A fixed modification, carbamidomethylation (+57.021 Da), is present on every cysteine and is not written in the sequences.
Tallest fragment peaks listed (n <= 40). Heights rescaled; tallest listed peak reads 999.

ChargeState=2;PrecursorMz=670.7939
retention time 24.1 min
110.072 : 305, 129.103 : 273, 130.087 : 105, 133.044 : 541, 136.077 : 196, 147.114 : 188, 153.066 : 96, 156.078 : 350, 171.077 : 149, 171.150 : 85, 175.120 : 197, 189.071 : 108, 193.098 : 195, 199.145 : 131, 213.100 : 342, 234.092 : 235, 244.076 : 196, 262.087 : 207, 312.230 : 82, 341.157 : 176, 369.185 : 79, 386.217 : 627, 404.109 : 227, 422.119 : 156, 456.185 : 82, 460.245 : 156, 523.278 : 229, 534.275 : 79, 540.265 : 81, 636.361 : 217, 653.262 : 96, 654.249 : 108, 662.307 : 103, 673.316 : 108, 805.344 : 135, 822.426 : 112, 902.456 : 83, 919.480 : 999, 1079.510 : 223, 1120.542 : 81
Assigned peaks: {"175.120": "y1", "386.217": "y3", "523.278": "y4", "636.361": "y5", "822.426": "y7", "919.480": "y8", "460.245": "y8^2+", "1079.510": "y9", "540.265": "y9^2+", "262.087": "b2", "422.119": "b3", "902.456": "y8-NH3", "244.076": "b2-H2O", "404.109": "b3-H2O", "133.044": "a1", "234.092": "a2", "534.275": "int(PGELH)", "110.072": "immonium H"}
First choice: CTCPGELHPNR, 90%
Modifications: only the fixed ones
Matched intensity: 60%
Cleavages seen: 7 of 10
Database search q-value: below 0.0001
From protein: Beta-glucan synthesis-associated protein KRE6 (KRE6, P87023)
Protein's organism: Candida albicans
Neutral mass: 1339.573 Da

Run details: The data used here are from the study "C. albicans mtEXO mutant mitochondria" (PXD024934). Species sampled: Candida albicans. The sample: material: isolated mitochondria; extract: FASP trypsin digest. Digest: trypsin. Fragment spectra were generated by HCD and measured on LTQ Orbitrap Elite.